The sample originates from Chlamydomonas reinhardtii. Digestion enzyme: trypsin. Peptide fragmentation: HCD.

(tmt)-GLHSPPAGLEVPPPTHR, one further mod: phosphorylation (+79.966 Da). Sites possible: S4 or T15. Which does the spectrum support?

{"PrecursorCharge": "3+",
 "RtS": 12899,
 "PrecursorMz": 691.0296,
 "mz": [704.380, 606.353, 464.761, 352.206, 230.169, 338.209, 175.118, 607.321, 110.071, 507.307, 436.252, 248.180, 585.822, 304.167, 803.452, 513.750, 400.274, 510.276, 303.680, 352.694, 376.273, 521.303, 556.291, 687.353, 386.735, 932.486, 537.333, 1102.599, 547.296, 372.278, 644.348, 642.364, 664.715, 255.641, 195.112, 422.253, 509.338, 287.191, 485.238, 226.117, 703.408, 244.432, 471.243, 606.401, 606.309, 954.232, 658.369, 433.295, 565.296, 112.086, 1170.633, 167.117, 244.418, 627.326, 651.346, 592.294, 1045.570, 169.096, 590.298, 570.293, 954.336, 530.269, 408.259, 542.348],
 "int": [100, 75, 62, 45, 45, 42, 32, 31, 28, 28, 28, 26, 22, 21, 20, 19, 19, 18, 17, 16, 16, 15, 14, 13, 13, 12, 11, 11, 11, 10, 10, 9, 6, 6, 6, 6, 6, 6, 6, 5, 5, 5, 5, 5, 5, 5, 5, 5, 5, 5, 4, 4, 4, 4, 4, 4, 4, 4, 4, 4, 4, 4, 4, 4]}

For y5++ at 304.167, y5+ at 607.321 and y6+ at 704.380, S4 gives a match and placement on T15 gives none. The residue carrying it is S4: (tmt)-GLHS(ph)PPAGLEVPPPTHR.

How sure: secure, 99%
Peak labels: y1+ (175.12); y4+ (510.28); y4++ (255.64); y5+ (607.32); y5++ (304.17); y6+ (704.38); y6++ (352.69); y7+ (803.45); y8+ (932.49); y9+ (1045.57); y10+ (1102.60); b1+ (287.19); b2+ (400.27); b3+ (537.33); b7++ (485.24); b8++ (513.75); b9++ (570.29); y5-NH3+ (590.30); y6-NH3+ (687.35); y12-NH3++ (627.33); b4-H3PO4+ (606.35); b4-H3PO4++ (303.68); b5-H3PO4+ (703.41); b5-H3PO4++ (352.21); b7-H3PO4++ (436.25); b8-H3PO4++ (464.76); b9-H3PO4++ (521.30); b10-H3PO4+ (1170.63); b10-H3PO4++ (585.82); a2+ (372.28); a3+ (509.34); precursor-H3PO4+++ (658.37); int(PP-CO) (167.12); int(PA) (169.10); int(PP) (195.11); int(PAG) (226.12); int(PPPTH) (530.27); int(PPAGLE) (565.30); Imm-H (110.07); Imm-R-NH3 (112.09); tag ion (230.17)